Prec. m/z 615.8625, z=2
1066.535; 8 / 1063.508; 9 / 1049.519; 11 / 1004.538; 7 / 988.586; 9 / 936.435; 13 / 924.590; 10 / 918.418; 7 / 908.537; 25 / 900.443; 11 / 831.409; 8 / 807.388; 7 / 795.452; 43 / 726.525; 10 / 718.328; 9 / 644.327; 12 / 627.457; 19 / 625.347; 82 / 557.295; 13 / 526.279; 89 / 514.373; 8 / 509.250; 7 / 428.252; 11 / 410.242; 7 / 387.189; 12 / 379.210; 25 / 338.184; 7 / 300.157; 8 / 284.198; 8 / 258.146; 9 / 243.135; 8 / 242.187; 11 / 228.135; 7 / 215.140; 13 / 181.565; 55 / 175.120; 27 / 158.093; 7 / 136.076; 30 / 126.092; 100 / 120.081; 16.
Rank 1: IEDM[Oxidation]VLLLLR - highly likely, 90%
Modifications: oxidation on M4; Calculated monoisotopic mass: 1229.7053 Da; Backbone bonds with an ion: 5 of 9; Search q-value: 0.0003; Order not fixed by the main ion series: I1-E2, D3-M4
Peak annotations: 175.120 -> y1 | 627.457 -> y5 | 215.140 -> a2 | 924.590 -> y8-CH4SO | 726.525 -> y6 | 988.586 -> y8 | 243.135 -> b2 | 514.373 -> y4 | 158.093 -> y1-NH3

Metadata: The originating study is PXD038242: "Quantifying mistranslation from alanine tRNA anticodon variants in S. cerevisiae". The sample under study is from Saccharomyces cerevisiae. Recorded for this sample: material: cells; medium: medium lacking leucine and uracil. The proteins were cleaved with trypsin. The instrument in this experiment was Orbitrap Eclipse; ions were fragmented by HCD.